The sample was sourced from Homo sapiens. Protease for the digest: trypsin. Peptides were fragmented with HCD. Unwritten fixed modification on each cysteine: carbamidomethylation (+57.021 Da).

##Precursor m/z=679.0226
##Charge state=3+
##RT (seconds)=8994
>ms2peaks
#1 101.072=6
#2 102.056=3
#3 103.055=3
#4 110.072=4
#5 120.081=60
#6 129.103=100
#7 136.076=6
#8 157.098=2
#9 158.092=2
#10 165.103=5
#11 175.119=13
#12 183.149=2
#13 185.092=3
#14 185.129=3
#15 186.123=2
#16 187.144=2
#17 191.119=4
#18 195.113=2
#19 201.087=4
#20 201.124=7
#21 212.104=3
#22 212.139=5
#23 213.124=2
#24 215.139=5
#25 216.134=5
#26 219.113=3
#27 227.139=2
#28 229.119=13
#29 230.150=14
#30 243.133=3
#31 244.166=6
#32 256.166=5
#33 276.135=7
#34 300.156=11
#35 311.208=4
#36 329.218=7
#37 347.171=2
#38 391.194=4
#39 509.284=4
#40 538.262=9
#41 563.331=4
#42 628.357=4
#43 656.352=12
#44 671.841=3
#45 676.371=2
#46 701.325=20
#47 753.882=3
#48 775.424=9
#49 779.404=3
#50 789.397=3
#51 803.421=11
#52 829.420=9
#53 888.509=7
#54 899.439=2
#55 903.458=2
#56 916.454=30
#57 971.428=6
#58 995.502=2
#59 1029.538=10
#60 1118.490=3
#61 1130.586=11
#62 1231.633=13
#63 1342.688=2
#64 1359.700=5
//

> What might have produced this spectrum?
TKVEAFQTTISKYFSER, probability 0.99

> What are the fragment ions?
101.072 Q immonium; 102.056 E immonium; 120.081 F immonium; 136.076 Y immonium; 158.092 y1-NH3; 175.119 y1; 187.144 int TI-CO; 191.119 int AF-CO; 201.087 int EA; 201.124 int IS; 212.139 b2-H2O; 213.124 b2-NH3; 215.139 int TI; 216.134 int SK; 219.113 int AF; 229.119 int VE; 230.150 b2; 276.135 int FQ; 300.156 int VEA; 311.208 b3-H2O; 329.218 b3; 347.171 int AFQ; 391.194 y3; 538.262 y4; 671.841 y11-NH3²⁺; 676.371 b6; 701.325 y5; 753.882 y12²⁺; 789.397 y13²⁺; 829.420 y6; 903.458 y15²⁺; 916.454 y7; 1029.538 y8; 1130.586 y9; 1231.633 y10; 1359.700 y11